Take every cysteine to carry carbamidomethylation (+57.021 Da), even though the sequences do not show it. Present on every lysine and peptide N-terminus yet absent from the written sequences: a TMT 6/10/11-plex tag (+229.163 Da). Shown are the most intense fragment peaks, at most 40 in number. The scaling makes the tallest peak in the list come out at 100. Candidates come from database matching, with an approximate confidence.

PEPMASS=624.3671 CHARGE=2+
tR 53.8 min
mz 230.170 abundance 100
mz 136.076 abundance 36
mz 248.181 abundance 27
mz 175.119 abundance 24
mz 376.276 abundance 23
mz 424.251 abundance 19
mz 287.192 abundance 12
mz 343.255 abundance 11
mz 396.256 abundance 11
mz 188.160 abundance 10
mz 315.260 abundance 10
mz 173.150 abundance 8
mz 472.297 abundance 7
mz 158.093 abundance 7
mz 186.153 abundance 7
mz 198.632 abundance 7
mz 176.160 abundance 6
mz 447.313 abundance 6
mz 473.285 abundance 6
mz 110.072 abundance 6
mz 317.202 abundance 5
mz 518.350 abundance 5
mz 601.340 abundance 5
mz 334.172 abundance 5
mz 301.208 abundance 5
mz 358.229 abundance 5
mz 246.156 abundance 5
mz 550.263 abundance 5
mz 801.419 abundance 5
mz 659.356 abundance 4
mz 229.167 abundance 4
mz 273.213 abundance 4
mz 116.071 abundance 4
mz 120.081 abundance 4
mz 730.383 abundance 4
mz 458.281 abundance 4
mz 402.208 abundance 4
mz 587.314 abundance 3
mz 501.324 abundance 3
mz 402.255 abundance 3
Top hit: LEEEAAK - 99%
PTMs: only the fixed ones
Molecular formula: C49[13C]8H96N10[15N]2O18
Backbone bonds with an ion: 6 of 6
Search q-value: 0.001
Neutral mass: 1246.720 Da
Stretches of unproven order: none
Peak identities: intact tag = 230.170, a1 = 315.260, b1 = 343.255, y1 = 376.276, y2 = 447.313, b2 = 472.297, y3-NH3 = 501.324, y3 = 518.350, b3 = 601.340, b4 = 730.383, b5 = 801.419

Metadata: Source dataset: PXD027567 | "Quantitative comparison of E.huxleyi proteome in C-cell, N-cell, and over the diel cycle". The sample analysed here came from Emiliania huxleyi. Quantitative TMT proteomics of whole-cell Emiliania huxleyi proteome over a 24 hour light/dark cycle, and comparing calcifying C-cells with non-calcifying N-cells. The design samples time points across the diel cycle. Digestion protease: trypsin. How were the spectra acquired? On Q Exactive HF, using HCD.